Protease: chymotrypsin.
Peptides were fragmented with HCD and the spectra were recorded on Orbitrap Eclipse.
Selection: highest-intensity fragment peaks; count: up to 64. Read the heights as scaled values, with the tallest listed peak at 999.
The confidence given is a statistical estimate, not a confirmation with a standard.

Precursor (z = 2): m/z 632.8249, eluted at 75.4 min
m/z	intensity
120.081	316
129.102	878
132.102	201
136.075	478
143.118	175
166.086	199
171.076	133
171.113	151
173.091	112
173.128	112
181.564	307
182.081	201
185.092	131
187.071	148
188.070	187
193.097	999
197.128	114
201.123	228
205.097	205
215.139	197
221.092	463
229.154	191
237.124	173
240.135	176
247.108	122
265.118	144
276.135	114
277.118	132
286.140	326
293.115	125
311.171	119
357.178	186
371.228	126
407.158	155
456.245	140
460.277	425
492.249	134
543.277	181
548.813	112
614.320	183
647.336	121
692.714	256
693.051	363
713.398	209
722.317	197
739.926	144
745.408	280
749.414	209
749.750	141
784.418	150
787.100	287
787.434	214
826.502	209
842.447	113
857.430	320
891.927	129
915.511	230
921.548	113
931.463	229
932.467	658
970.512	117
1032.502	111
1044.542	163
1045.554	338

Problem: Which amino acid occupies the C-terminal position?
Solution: Leucine or isoleucine (L/I)

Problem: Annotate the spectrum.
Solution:
m/z 132.102: y1
m/z 136.075: imm Y
m/z 193.097: a2
m/z 221.092: b2
m/z 286.140: int. GID
m/z 357.178: int. GIDA
m/z 407.158: b4
m/z 460.277: y4
m/z 745.408: y7
m/z 915.511: y9
m/z 1044.542: y10

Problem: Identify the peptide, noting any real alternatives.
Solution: GYEGIDAVKEAL
Confidence: confident

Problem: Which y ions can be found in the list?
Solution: y1, y4, y7, y9 and y10.